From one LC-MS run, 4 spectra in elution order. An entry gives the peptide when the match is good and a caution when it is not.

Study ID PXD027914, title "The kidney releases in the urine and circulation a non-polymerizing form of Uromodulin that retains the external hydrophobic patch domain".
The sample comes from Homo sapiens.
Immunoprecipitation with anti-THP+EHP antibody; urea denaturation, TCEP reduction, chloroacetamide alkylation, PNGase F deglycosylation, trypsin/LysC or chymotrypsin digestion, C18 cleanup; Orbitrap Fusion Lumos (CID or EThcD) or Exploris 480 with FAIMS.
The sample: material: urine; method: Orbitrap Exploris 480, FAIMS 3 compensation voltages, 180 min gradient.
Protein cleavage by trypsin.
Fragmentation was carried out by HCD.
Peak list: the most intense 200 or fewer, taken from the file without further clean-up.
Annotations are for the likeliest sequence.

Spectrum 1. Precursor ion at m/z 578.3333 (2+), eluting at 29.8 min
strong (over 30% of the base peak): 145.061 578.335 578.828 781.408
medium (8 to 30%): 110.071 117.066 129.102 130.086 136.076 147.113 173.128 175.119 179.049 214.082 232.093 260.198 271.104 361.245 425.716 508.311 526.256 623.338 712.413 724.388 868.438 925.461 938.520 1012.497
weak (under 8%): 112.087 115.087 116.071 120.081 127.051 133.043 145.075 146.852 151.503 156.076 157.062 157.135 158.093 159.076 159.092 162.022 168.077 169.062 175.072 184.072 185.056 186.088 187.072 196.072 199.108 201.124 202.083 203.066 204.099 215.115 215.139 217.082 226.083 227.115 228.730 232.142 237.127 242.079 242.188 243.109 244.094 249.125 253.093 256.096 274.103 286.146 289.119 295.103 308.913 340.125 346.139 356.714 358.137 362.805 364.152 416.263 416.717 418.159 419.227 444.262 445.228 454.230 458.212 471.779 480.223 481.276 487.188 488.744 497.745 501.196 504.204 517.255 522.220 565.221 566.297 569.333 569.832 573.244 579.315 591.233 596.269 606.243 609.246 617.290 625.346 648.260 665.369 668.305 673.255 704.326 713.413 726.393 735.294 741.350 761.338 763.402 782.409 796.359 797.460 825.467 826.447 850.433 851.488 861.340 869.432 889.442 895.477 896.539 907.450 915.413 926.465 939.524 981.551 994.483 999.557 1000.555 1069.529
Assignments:
- 112.09: immonium R-NH3
- 158.09: y1-NH3+
- 173.13: a2+
- 175.12: y1+
- 201.12: b2+
- 215.12: y2-NH3+
- 232.14: y2+
- 356.71: y7++
- 416.26: a4+
- 444.26: b4+
- 569.33: p-H2O++
- 569.83: p-H2O++ iso1
- 578.34: p++
- 712.41: y7+
- 713.41: y7+ iso1
- 726.39: b7+
- 825.47: b8+
- 851.49: y8-NH3+
- 938.52: y9-NH3+
- 939.52: y9-NH3+ iso1
- 981.55: b10+
Potential peptides: {"SISRPNAVVGR": "75%", "something unlisted": "25%"}

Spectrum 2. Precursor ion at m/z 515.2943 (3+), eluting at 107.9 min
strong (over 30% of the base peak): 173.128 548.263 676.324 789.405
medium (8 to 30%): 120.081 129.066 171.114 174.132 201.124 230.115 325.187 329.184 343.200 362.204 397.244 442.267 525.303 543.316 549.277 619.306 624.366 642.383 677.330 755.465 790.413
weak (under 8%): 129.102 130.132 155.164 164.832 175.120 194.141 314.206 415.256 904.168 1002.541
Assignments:
- 129.07: int. GA
- 129.10: y1-H2O+
- 171.11: int. LG
- 173.13: a2+
- 174.13: a2+ iso1
- 201.12: b2+
- 230.12: int. TQ
- 314.21: b3+
- 325.19: int. LTQ-H2O
- 329.18: int. TQV
- 343.20: int. LTQ
- 362.20: y3+
- 397.24: b4-H2O+
- 415.26: b4+
- 442.27: int. LTQV
- 525.30: b5-H2O+
- 543.32: b5+
- 548.26: y5+
- 619.31: y6+
- 624.37: b6-H2O+
- 642.38: b6+
- 676.32: y7+
- 677.33: y7+ iso1
- 755.47: b7+
- 789.41: y8+
- 790.41: y8+ iso1
Potential peptides: {"SLLTQVLLGAGENTK": "99%"}
Calculated monoisotopic mass: 1542.8617 Da
Mass error: -0.4 ppm
Bond coverage: 10 of 14
Protein: Plasma protease C1 inhibitor (SERPING1, P05155)
Termini: one end was not made by the enzyme

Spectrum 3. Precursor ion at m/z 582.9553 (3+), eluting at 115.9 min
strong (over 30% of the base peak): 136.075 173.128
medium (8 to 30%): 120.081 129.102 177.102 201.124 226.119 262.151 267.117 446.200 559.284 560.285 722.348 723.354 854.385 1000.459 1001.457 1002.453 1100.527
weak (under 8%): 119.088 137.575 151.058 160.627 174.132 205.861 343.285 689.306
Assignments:
- 120.08: immonium F
- 136.08: immonium Y
- 173.13: a2+
- 174.13: a2+ iso1
- 201.12: b2+
- 262.15: y2+
- 446.20: y4+
- 559.28: y5+
- 560.29: y5+ iso1
- 722.35: y6+
- 723.35: y6+ iso1
- 1000.46: y8+
- 1001.46: y8+ iso1
- 1002.45: y8+ iso2
Potential peptides: {"SLGFDKVFMYLS[Dehydrated]DSR": "20%", "SLGFDKVFMYLSD[Dehydrated]SR": "15%", "something unlisted": "65%"}
Localization is not certain.

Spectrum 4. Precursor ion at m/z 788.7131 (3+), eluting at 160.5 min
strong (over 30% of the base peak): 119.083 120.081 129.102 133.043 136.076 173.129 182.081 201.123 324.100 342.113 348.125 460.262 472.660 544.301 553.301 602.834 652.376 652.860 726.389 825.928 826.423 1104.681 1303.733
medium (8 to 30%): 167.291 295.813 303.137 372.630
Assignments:
- 133.04: immonium C(cam)
- 136.08: immonium Y
- 182.08: y1+
- 324.10: y2-H2O+
- 342.11: y2+
- 460.26: b9++
- 544.30: b11-H2O++
- 553.30: b11++
- 602.83: b12++
- 652.38: b13++
- 825.93: b16++
- 826.42: b16++ iso1
- 1303.73: b13+
Potential peptides: {"LAGKPTHVN[Deamidated]VSVVM[Oxidation]AEVDGTC[Carbamidomethyl]Y": "75%", "something unlisted": "25%"}